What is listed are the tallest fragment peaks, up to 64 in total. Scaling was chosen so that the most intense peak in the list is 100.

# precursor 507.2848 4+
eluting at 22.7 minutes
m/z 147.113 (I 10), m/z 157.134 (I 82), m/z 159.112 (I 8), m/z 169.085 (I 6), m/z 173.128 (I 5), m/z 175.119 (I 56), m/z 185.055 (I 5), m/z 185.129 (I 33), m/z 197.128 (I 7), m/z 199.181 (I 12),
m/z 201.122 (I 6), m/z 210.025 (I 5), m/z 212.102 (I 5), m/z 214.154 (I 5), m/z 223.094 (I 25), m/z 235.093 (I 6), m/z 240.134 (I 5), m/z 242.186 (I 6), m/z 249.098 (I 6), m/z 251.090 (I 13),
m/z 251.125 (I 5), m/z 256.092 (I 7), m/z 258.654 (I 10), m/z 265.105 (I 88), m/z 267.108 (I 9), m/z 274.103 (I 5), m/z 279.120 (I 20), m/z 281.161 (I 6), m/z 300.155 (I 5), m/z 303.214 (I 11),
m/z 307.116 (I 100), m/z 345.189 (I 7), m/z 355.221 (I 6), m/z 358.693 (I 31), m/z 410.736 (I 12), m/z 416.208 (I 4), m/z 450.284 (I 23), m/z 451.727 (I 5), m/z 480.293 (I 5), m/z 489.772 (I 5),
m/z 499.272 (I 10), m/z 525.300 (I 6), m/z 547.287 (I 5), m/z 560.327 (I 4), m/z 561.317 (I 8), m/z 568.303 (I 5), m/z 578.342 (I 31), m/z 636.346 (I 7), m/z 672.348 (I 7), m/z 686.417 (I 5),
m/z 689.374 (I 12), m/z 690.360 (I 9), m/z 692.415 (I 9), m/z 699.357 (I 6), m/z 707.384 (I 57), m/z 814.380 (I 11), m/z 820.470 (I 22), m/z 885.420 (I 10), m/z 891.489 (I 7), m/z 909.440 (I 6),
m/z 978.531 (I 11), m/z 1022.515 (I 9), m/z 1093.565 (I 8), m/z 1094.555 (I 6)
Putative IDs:
1) ALLKEHQIDSAIEQFKR (very strong)
Molecular formula: C90H148N26O27; Precursor error: +4.6 ppm; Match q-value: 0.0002; Protein: Putative General secretion pathway protein D (NITMOv2_3369, A0A0K2GFN2); Neutral mass: 2025.110 Da; Stretches of unproven order: A1-L2, L3-H6, A11-I12
Explained peaks: 157.134 [a2]; 175.119 [y1]; 185.129 [b2]; 242.186 [int LK]; 249.098 [int EH-H2O]; 256.092 [int DSA-H2O]; 267.108 [int EH]; 274.103 [int DSA]; 281.161 [y4-NH3(2+)]; 303.214 [y2]; 345.189 [y5-H2O(2+)]; 410.736 [b7(2+)]; 450.284 [y3]; 489.772 [y8(2+)]; 547.287 [y9(2+)]; 560.327 [y4-H2O]; 561.317 [y4-NH3]; 568.303 [b10(2+)]; 578.342 [y4]; 689.374 [y5-H2O]; 690.360 [y5-NH3]; 692.415 [b6]; 707.384 [y5]; 820.470 [b7]; 978.531 [y8]; 1093.565 [y9]

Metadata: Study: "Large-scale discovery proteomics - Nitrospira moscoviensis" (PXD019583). Material from Nitrospira moscoviensis was analysed. Proteolysis: trypsin. The data come from Q Exactive.